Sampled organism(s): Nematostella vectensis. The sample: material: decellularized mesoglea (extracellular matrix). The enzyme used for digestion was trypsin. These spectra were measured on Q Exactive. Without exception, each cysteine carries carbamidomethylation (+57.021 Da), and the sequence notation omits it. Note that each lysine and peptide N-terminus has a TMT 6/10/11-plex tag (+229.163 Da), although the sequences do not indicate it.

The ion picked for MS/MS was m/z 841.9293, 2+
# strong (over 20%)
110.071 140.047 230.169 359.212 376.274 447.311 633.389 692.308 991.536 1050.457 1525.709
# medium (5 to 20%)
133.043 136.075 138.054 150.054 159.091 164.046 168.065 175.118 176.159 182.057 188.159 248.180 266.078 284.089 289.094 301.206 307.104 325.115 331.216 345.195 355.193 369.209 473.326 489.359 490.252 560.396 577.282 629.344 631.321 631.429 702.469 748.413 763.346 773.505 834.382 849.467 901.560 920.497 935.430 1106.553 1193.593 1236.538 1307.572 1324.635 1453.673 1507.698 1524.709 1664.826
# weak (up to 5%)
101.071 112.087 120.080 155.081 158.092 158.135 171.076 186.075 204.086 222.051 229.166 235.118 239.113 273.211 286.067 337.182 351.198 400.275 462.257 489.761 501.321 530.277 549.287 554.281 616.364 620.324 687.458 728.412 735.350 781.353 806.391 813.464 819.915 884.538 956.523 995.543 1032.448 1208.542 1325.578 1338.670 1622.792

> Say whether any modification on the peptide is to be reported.
No, none to report.

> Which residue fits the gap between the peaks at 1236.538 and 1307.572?
Here the gap is 71.034, a match for alanine (A) with its residue mass of 71.037.

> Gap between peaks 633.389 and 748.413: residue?
Between the peaks lies a gap of 115.024, matching aspartate (D), for which the residue mass is 115.027.

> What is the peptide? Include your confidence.
EMSDAATDWAK - 99%

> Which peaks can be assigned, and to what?
159.09 -> immonium W | 230.17 -> cleaved tag | 331.22 -> a1+ | 359.21 -> b1+ | 376.27 -> y1+ | 447.31 -> y2+ | 462.26 -> a2+ | 490.25 -> b2+ | 549.29 -> a3+ | 577.28 -> b3+ | 616.36 -> y3-NH3+ | 633.39 -> y3+ | 692.31 -> b4+ | 735.35 -> a5+ | 748.41 -> y4+ | 763.35 -> b5+ | 806.39 -> a6+ | 834.38 -> b6+ | 849.47 -> y5+ | 920.50 -> y6+ | 935.43 -> b7+ | 991.54 -> y7+ | 1032.45 -> b8-H2O+ | 1050.46 -> b8+ | 1106.55 -> y8+ | 1193.59 -> y9+ | 1208.54 -> a9+ | 1236.54 -> b9+ | 1307.57 -> b10+ | 1324.64 -> y10+